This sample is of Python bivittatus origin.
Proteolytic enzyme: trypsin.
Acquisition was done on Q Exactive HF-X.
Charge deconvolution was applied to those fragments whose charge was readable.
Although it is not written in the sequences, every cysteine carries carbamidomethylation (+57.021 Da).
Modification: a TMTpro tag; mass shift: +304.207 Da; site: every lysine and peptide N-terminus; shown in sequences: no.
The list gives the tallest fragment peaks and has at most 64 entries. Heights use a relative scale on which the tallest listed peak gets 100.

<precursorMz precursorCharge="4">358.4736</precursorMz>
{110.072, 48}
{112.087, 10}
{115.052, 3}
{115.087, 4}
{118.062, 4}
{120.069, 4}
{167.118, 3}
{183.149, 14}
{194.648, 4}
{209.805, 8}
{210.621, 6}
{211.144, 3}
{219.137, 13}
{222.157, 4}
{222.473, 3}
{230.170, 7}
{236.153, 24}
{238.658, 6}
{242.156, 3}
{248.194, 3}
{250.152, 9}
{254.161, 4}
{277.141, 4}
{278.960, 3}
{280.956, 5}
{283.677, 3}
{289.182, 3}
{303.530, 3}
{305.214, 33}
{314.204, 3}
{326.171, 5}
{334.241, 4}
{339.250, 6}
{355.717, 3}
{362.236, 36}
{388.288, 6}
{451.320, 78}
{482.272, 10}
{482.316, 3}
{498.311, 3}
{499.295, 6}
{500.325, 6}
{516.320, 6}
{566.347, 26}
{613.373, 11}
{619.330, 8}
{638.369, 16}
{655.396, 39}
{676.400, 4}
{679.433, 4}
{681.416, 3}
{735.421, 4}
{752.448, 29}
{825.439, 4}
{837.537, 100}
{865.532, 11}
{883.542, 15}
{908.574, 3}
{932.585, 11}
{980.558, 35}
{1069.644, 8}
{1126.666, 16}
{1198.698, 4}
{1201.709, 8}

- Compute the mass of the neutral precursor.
  The calculation (m/z − 1.00728) × 4 returns 1429.865 Da.

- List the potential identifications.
  GHRPLN[+0.9840]K
Probability: 99%

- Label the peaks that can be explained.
  m/z 451.320: y1
m/z 566.347: y2
m/z 283.677: y2(2+)
m/z 679.433: y3
m/z 932.585: y5
m/z 1069.644: y6
m/z 362.236: b1
m/z 499.295: b2
m/z 250.152: b2(2+)
m/z 655.396: b3
m/z 219.137: b3(3+)
m/z 752.448: b4
m/z 865.532: b5
m/z 289.182: b5(3+)
m/z 980.558: b6
m/z 638.369: b3-NH3
m/z 735.421: b4-NH3
m/z 482.272: b6-NH3(2+)
m/z 334.241: a1
m/z 837.537: a5
m/z 183.149: int PL-CO
m/z 211.144: int PL
m/z 254.161: int RP
m/z 326.171: int PLN[+0.9840]
m/z 110.072: imm. H
m/z 112.087: imm. R-NH3
m/z 305.214: intact tag

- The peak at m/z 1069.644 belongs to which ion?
  The peak at m/z 1069.644 is assigned to y6, which represents the last 6 residues (HRPLNK), charge 1+.

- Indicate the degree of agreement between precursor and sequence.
  Using the theoretical m/z of 358.4735, one obtains an error of +0.2 ppm.

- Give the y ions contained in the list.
  y1, y2, y3, y5 and y6.